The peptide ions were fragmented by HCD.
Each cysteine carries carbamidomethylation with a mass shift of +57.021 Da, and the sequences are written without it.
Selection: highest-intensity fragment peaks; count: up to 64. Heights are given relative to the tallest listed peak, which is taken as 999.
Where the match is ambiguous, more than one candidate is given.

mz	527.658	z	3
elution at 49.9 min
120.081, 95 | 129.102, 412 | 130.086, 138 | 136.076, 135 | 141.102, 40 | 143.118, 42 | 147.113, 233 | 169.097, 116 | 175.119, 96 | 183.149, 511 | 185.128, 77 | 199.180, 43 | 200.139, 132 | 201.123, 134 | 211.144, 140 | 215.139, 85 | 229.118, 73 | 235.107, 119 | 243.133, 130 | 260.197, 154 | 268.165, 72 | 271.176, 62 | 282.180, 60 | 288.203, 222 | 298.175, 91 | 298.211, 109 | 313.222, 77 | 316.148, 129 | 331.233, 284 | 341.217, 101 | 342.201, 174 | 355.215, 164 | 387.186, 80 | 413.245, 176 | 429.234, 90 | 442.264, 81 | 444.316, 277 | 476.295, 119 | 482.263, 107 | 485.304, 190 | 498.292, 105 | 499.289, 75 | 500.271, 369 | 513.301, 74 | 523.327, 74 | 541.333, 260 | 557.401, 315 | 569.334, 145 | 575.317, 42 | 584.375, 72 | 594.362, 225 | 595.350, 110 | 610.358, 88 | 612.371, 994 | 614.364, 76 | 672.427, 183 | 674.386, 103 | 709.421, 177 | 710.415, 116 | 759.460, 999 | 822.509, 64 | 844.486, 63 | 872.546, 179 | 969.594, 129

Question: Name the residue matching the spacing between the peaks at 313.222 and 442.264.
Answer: That is a gap of 129.042, so it matches glutamate (E) (residue mass 129.043).

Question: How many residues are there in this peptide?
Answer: 15 residues in total.

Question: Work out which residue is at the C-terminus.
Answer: Lysine (K).

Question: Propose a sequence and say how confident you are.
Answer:
1. AKLEVAPISDIIAIK, probability 99%

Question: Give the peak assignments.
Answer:
ion	m/z
y1	147.113
y2	260.197
y3	331.233
y4	444.316
y5	557.401
y6	672.427
y7	759.460
y8	872.546
y9	969.594
y9(2+)	485.304
b2	200.139
b3	313.222
b4	442.264
b5	541.333
b6	612.371
b7	709.421
b7(2+)	355.215
b8	822.509
b11(2+)	569.334
y1-18	129.102
y1-17	130.086
y9-18(2+)	476.295
b5-18	523.327
b6-18	594.362
b6-17	595.350
b6-17(2+)	298.175
a6	584.375
int(AP-28)	141.102
int(AP)	169.097
int(PI-28)	183.149
int(IA)	185.128
int(IS)	201.123
int(PI)	211.144
int(LE-28)	215.139
int(EV)	229.118
int(LE)	243.133
int(VAP)	268.165
int(API)	282.180
int(IIA)	298.211
int(ISD)	316.148
int(LEV)	342.201
int(ISDI)	429.234

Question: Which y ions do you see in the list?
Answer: y1, y2, y3, y4, y5, y6, y7, y8 and y9.

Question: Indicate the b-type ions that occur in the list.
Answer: b2, b3, b4, b5, b6, b7, b8 and b11.